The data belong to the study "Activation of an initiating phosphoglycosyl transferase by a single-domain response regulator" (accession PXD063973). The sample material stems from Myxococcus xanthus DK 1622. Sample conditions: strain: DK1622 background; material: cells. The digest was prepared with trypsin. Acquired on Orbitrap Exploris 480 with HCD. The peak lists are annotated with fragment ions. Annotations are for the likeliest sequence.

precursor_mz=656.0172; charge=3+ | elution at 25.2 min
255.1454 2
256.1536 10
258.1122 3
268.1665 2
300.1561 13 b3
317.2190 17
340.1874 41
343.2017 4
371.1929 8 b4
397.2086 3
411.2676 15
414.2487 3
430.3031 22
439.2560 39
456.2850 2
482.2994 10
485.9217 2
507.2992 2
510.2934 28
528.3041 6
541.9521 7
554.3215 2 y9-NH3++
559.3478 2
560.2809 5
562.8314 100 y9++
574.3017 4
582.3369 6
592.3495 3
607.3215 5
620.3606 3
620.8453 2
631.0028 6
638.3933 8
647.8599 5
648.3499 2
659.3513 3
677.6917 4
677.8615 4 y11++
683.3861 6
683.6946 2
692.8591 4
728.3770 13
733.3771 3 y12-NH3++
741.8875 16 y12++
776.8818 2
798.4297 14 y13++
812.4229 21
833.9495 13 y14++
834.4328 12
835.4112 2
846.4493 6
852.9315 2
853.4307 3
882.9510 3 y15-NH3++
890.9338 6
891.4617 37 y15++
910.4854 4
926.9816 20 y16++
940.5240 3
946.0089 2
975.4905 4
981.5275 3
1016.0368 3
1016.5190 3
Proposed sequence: IADALQDDPRLNQVLER, strong
Modifications: none; Chemical formula: C83H140N26O29; Calculated monoisotopic mass: 1965.0280 Da; Mass error: +0.9 ppm; Explained intensity: 38%; Bonds covered: 7 of 16; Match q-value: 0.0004; Source protein: Uncharacterized protein (MXAN_2436, Q1D9L7); Species: Myxococcus xanthus; Precursor neutral mass: 1965.030 Da
Apparently also in the isolation window: RGQGPETTIVHHAAPAPVAASVGVEYTAPAAPR, charge 5, m/z 656.55; its peaks: y4 414.2487, y6 582.3369, y7 683.3861, y8 846.4493, y9 975.4905